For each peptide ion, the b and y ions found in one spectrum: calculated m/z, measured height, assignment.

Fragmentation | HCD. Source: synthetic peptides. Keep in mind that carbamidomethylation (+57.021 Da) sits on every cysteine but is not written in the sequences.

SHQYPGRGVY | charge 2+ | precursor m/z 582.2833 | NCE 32
182.081 = 53 = y1+
225.098 = 1000 = b2+
324.677 = 18 = y6++
353.157 = 376 = b3+
413.701 = 19 = b7++
442.212 = 31 = b8++
491.746 = 54 = b9++
494.272 = 7 = y4+
516.220 = 96 = b4+
538.767 = 164 = y9++
551.294 = 25 = y5+
648.346 = 608 = y6+
811.410 = 625 = y7+
883.417 = 9 = b8+
939.468 = 843 = y8+
982.485 = 12 = b9+

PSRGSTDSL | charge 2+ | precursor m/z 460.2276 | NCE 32
132.102 = 332 = y1+
185.092 = 15 = b2+
219.134 = 305 = y2+
243.127 = 11 = b5++
293.651 = 32 = b6++
341.193 = 45 = b3+
351.164 = 436 = b7++
394.680 = 176 = b8++
398.215 = 14 = b4+
485.247 = 57 = b5+
586.294 = 101 = b6+
701.321 = 1000 = b7+
735.363 = 22 = y7+
788.353 = 385 = b8+
822.395 = 169 = y8+

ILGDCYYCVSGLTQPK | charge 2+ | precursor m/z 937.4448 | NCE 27
147.113 = 36 = y1+
227.175 = 334 = b2+
244.166 = 680 = y2+
284.197 = 91 = b3+
372.224 = 143 = y3+
399.224 = 150 = b4+
473.272 = 248 = y4+
559.254 = 63 = b5+
586.356 = 69 = y5+
643.377 = 320 = y6+
658.321 = 12 = y11++
722.318 = 127 = b6+
730.409 = 794 = y7+
738.336 = 84 = y12++
824.361 = 112 = y14++
829.478 = 398 = y8+
880.903 = 253 = y15++
885.381 = 97 = b7+
989.508 = 984 = y9+
1045.412 = 40 = b8+
1144.480 = 86 = b9+
1152.572 = 1000 = y10+
1231.512 = 35 = b10+
1288.534 = 34 = b11+
1315.635 = 429 = y11+
1401.618 = 44 = b12+
1475.666 = 250 = y12+
1502.665 = 24 = b13+
1590.693 = 86 = y13+
1630.724 = 63 = b14+
1647.714 = 477 = y14+
1760.798 = 19 = y15+

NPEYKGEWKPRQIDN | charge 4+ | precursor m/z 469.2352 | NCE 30
133.061 = 1000 = y1+
212.103 = 67 = b2+
248.088 = 126 = y2+
505.256 = 237 = b12+++
528.783 = 107 = y8++
581.293 = 76 = b14+++
587.297 = 646 = y14+++
621.815 = 335 = y10++
685.862 = 150 = y11++
693.352 = 323 = b11++
742.384 = 516 = y6+
757.381 = 120 = b12++
767.394 = 274 = y12++
831.915 = 80 = y13++

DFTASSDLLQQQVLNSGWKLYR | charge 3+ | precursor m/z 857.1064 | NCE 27
175.119 = 140 = y1+
263.103 = 548 = b2+
364.150 = 391 = b3+
451.266 = 84 = y3+
568.814 = 65 = y9++
618.348 = 73 = y10++
682.378 = 95 = y11++
746.407 = 138 = y12++
810.436 = 213 = y13++
866.978 = 323 = y14++
909.494 = 72 = y7+
923.520 = 237 = y15++
981.034 = 293 = y16++
1023.537 = 156 = y8+
1024.550 = 518 = y17++
1068.066 = 1000 = y18++
1103.584 = 647 = y19++
1136.621 = 214 = y9+
1154.108 = 487 = y20++
1235.690 = 78 = y10+

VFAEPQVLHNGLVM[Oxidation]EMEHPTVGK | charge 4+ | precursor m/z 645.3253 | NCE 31
147.113 = 208 = y1+
204.134 = 233 = y2+
247.144 = 678 = b2+
300.153 = 70 = y8+++
303.203 = 65 = y3+
318.181 = 241 = b3+
447.224 = 86 = b4+
501.303 = 359 = y5+
514.247 = 347 = y9++
587.765 = 102 = y10++
636.322 = 95 = y17+++
637.299 = 86 = y11++
711.359 = 1000 = y19+++
754.373 = 75 = y20+++
767.405 = 144 = y7+
778.052 = 185 = y21+++
779.374 = 83 = y14++
827.075 = 54 = y22+++
847.903 = 179 = y15++
904.445 = 121 = y16++
953.979 = 85 = y17++
1066.535 = 240 = y19++
1174.523 = 118 = y10+

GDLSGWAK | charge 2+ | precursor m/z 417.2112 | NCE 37
147.113 = 660 = y1+
173.056 = 204 = b2+
218.150 = 729 = y2+
286.140 = 49 = b3+
404.229 = 219 = y3+
461.251 = 369 = y4+
548.283 = 1000 = y5+
661.367 = 65 = y6+

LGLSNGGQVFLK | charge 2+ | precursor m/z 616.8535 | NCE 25
147.113 = 211 = y1+
171.113 = 126 = b2+
260.197 = 178 = y2+
284.197 = 210 = b3+
371.229 = 145 = b4+
407.265 = 275 = y3+
431.743 = 44 = y8++
475.259 = 75 = y9++
485.272 = 65 = b5+
506.334 = 117 = y4+
531.801 = 270 = y10++
542.293 = 27 = b6+
560.311 = 91 = y11++
634.392 = 39 = y5+
691.414 = 208 = y6+
727.373 = 29 = b8+
748.435 = 457 = y7+
826.442 = 75 = b9+
862.478 = 552 = y8+
949.510 = 1000 = y9+
973.510 = 59 = b10+
1062.594 = 70 = y10+
1086.594 = 60 = b11+
1119.616 = 192 = y11+

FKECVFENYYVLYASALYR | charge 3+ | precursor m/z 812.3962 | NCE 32
175.119 = 120 = y1+
276.171 = 64 = b2+
338.182 = 74 = y2+
405.213 = 22 = b3+
451.266 = 95 = y3+
522.303 = 153 = y4+
527.737 = 15 = b8++
565.244 = 27 = b4+
609.336 = 475 = y5+
664.312 = 84 = b5+
680.373 = 721 = y6+
690.800 = 20 = b10++
740.334 = 12 = b11++
811.381 = 46 = b6+
843.436 = 1000 = y7+
940.423 = 59 = b7+
956.520 = 759 = y8+
1054.466 = 108 = b8+
1055.588 = 323 = y9+
1217.530 = 145 = b9+
1380.593 = 91 = b10+
1479.661 = 56 = b11+
1592.745 = 14 = b12+

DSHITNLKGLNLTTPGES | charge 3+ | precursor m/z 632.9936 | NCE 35
106.050 = 431 = y1+
203.066 = 11 = b2+
235.092 = 68 = y2+
292.114 = 62 = y3+
340.125 = 672 = b3+
389.167 = 1000 = y4+
453.209 = 301 = b4+
483.754 = 22 = b9++
490.214 = 55 = y5+
540.296 = 40 = b10++
554.257 = 115 = b5+
597.317 = 97 = b11++
653.859 = 67 = b12++
668.300 = 100 = b6+
704.383 = 46 = b13++
754.907 = 64 = b14++
781.384 = 211 = b7+
831.944 = 12 = b16++
909.479 = 23 = b8+
966.500 = 18 = b9+
1079.584 = 23 = b10+
1193.627 = 19 = b11+
1306.711 = 11 = b12+